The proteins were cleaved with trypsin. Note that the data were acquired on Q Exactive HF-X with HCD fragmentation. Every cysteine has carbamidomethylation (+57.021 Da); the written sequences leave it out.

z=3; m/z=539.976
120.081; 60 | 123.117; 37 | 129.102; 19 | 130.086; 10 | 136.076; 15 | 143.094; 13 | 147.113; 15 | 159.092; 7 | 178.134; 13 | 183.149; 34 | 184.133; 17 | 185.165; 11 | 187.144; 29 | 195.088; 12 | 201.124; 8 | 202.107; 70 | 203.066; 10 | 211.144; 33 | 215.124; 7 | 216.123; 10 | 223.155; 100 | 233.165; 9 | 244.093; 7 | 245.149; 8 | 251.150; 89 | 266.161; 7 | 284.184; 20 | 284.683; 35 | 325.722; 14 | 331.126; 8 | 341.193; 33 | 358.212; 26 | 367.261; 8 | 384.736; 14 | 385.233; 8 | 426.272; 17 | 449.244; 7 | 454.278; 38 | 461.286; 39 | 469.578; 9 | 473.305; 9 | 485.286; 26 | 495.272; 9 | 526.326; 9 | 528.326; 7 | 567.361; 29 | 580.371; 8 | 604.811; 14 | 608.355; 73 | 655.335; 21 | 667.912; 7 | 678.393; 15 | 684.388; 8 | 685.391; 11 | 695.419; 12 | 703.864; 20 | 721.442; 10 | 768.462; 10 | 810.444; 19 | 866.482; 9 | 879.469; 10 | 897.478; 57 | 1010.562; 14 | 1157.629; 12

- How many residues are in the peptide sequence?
  It has 14 residues.

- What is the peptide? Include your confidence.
  HIPLFISDQIIGHK
How sure: 0.99

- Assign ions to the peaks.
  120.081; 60 immonium F | 123.117; 37 ? | 129.102; 19 y1-H2O | 130.086; 10 y1-NH3 | 136.076; 15 ? | 143.094; 13 ? | 147.113; 15 y1 | 159.092; 7 ? | 178.134; 13 ? | 183.149; 34 int(IP-CO) | 184.133; 17 ? | 185.165; 11 ? | 187.144; 29 ? | 195.088; 12 int(GH) | 201.124; 8 int(IS) | 202.107; 70 ? | 203.066; 10 int(SD) | 211.144; 33 int(IP) | 215.124; 7 ? | 216.123; 10 ? | 223.155; 100 a2 | 233.165; 9 ? | 244.093; 7 int(DQ) | 245.149; 8 ? | 251.150; 89 b2 | 266.161; 7 y2-H2O | 284.184; 20 y5^2 | 284.683; 35 ? | 325.722; 14 ? | 331.126; 8 int(SDQ) | 341.193; 33 y3 | 358.212; 26 int(PLF) | 367.261; 8 ? | 384.736; 14 ? | 385.233; 8 ? | 426.272; 17 ? | 449.244; 7 y8^2 | 454.278; 38 y4 | 461.286; 39 b4 | 469.578; 9 ? | 473.305; 9 ? | 485.286; 26 ? | 495.272; 9 ? | 526.326; 9 ? | 528.326; 7 ? | 567.361; 29 y5 | 580.371; 8 ? | 604.811; 14 ? | 608.355; 73 b5 | 655.335; 21 ? | 667.912; 7 ? | 678.393; 15 y6-NH3 | 684.388; 8 y12^2 | 685.391; 11 ? | 695.419; 12 y6 | 703.864; 20 ? | 721.442; 10 b6 | 768.462; 10 ? | 810.444; 19 y7 | 866.482; 9 ? | 879.469; 10 y8-H2O | 897.478; 57 y8 | 1010.562; 14 y9 | 1157.629; 12 y10

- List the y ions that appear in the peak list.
  y1, y3, y4, y5, y6, y7, y8, y9, y10 and y12.

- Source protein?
  Small ribosomal subunit protein uS19c (rps19, D1J748), residues 57 to 70.

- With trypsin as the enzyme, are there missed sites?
  The peptide contains none.

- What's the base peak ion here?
  The signal at m/z 223.155 corresponds to a2, namely the first 2 residues (HI), charge 1+, minus CO.